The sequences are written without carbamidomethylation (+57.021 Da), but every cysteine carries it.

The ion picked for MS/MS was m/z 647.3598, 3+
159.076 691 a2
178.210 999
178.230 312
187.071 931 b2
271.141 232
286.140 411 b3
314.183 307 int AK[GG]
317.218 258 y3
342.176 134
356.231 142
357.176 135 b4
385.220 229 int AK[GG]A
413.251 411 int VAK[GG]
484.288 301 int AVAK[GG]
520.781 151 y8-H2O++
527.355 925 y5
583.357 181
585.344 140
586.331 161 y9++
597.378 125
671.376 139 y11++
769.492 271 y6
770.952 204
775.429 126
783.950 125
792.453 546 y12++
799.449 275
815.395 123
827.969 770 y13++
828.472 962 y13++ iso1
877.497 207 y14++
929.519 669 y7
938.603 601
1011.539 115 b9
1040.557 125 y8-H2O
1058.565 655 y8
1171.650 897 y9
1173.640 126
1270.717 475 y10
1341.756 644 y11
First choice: DAVAK[GG]AVLECK[GG]PLGIK
Reliability: probable
Next best: none
Mods: a diglycine remnant of ubiquitin on K5 and a diglycine remnant of ubiquitin on K11; Molecular formula: C84H146N24O26S; Theoretical neutral mass: 1939.0561 Da; Mass error: +0.8 ppm; Bond coverage: 11 of 15; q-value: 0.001; Protein match: E3 ubiquitin-protein ligase RNF213 (RNF213, Q63HN8); Residues: 4339-4354; Species: Homo sapiens; Residues whose order the peaks leave open: D1-A2, P12-L13, G14-K16

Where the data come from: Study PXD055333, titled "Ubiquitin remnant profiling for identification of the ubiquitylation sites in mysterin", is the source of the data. The sample was sourced from Homo sapiens. Sample details: strain: HEK293T; material: cells; genotype: mysterin RZ finger mutant (H4509A) overexpression; extract: K-ε-GG ubiquitin remnant peptide enrichment. Digestion of the proteins employed trypsin. Tandem mass spectra were obtained on Orbitrap Fusion Lumos by means of HCD fragmentation.